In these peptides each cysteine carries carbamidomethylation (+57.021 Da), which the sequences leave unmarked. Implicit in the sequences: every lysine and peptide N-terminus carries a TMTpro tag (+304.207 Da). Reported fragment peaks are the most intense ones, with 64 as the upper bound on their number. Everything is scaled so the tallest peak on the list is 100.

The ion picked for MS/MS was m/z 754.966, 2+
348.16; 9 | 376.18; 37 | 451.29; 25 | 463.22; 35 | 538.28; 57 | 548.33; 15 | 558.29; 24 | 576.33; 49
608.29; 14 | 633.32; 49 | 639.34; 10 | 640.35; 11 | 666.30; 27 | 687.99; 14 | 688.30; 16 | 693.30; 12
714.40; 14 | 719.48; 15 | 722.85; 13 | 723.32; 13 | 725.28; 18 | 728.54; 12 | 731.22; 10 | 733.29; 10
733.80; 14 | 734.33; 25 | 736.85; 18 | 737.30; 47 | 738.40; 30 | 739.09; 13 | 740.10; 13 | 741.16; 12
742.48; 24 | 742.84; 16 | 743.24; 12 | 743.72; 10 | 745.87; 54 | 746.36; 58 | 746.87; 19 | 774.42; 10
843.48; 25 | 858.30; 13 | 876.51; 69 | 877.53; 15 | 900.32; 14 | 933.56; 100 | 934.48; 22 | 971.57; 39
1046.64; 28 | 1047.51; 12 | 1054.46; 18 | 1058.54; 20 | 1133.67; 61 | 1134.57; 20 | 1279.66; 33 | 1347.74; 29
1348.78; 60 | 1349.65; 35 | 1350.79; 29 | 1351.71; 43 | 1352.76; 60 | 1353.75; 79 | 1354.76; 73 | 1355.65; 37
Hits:
#1 ASLGPLQSK | 99%
Calculated monoisotopic mass: 1507.9219 Da; Cleavages seen: 7 of 8; Protein's organism: Homo sapiens; Neutral mass: 1507.917 Da
Peak annotations:
348.16 a1
376.18 b1
451.29 y1
463.22 b2
538.28 y2
548.33 a3
558.29 b3-18
576.33 b3
633.32 b4
666.30 y3
745.87 parent-18(2+)
843.48 b6
876.51 y5
877.53 y5 M+1
933.56 y6
934.48 y6 M+1
971.57 b7
1046.64 y7
1047.51 y7 M+1
1058.54 b8
1133.67 y8
1134.57 y8 M+1

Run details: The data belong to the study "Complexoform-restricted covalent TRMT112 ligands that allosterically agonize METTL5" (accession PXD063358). This one is from Homo sapiens. The protease used was trypsin. Which fragmentation method? CID. The fragment scans are low resolution (about ±0.5 m/z).